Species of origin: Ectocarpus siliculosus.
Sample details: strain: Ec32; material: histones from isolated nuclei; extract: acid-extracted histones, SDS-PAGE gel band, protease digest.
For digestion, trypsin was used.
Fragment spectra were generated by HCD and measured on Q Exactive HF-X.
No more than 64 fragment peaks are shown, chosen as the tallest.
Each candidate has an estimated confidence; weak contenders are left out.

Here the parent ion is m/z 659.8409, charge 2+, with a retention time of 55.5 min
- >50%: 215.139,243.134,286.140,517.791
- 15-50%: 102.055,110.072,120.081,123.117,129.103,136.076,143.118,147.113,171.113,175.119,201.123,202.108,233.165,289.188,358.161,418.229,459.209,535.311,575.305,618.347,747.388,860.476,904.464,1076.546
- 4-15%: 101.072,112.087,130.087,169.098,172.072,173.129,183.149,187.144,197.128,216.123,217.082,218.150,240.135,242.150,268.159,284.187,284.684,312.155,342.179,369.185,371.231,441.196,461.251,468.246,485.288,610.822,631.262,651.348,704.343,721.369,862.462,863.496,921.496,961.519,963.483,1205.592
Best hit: LEDTLESIEAAK, probability 99%
Modifications: none | Molecular formula: C56H95N13O23 | Monoisotopic mass: 1317.6664 Da | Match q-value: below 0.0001 | Protein match: Methylase-related (Esi_0000_0045, D8LAV3) | Position in protein: 379-390 | Protein's organism: Ectocarpus siliculosus | Measured neutral mass: 1317.667 Da | Residues the ladder does not order: S7-I8
Fragment matches: a2 = 215.139, b2 = 243.134, y10 = 1076.546, y1-H2O = 129.103, y7 = 747.388, y1 = 147.113, y6 = 618.347, y2-NH3 = 201.123, b3 = 358.161, y8 = 860.476, y4 = 418.229, y3 = 289.188, imm E = 102.055, b4 = 459.209, y9 = 961.519, y1-NH3 = 130.087, y2 = 218.150, b4-H2O = 441.196, y11 = 1205.592